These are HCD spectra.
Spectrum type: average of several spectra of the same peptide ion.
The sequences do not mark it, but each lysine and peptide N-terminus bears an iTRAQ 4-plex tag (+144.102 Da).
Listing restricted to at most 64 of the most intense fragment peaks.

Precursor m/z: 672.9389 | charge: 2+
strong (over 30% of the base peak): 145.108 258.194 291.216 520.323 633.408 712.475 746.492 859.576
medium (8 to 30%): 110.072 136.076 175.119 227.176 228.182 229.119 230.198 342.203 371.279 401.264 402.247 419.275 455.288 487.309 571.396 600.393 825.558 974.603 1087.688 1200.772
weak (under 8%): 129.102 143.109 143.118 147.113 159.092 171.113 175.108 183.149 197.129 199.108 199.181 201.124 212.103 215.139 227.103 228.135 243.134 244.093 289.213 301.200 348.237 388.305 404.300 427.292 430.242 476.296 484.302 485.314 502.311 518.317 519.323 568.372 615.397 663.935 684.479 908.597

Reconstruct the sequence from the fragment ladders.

Given a precursor m/z of 672.9389 and a charge of 2+, the neutral mass equals 1343.863 Da.

The y ions, taken from the C-terminus, build up from water plus a proton (19.018):
y1 291.216: +272.198 = K(+144.10)
y2 419.275: +128.059 = Q
y3 520.323: +101.048 = T
y4 633.408: +113.085 = L/I
y5 746.492: +113.084 = L/I
y6 859.576: +113.084 = L/I
y7 974.603: +115.027 = D
y8 1087.688: +113.085 = L/I
From the final y ion to the whole peptide (MH+): 257.18 = L/I with the terminal +144.10

b series, reading in from the N-terminus, initial value a proton (1.007):
b1 258.194: +257.187 = L/I with the terminal +144.10
b2 371.279: +113.085 = L/I
b 712.475: +341.196 = a gap, left open
b 825.558: +113.083 = L/I
From the last b ion to the whole peptide (MH+ - H2O): 501.30 = a gap, left open

The match is the peptide LLDLLITQK. Its calculated mass is 1343.863 Da. Caveat: nothing in these steps tells L from I.

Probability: 0.99
Fragment ions: 145.108 cleaved tag, 197.129 int IT-H2O, 199.181 int LL-CO, 201.124 int LD-CO, 215.139 int IT, 227.176 int LL, 229.119 int LD, 230.198 a1, 258.194 b1, 291.216 y1, 342.203 int LDL, 371.279 b2, 401.264 y2-H2O, 402.247 y2-NH3, 419.275 y2, 455.288 int LDLL, 502.311 y3-H2O, 520.323 y3, 615.397 y4-H2O, 633.408 y4, 663.935 precursor-H2O(2+), 684.479 a5, 712.475 b5, 746.492 y5, 825.558 b6, 859.576 y6, 908.597 b7-H2O, 974.603 y7, 1087.688 y8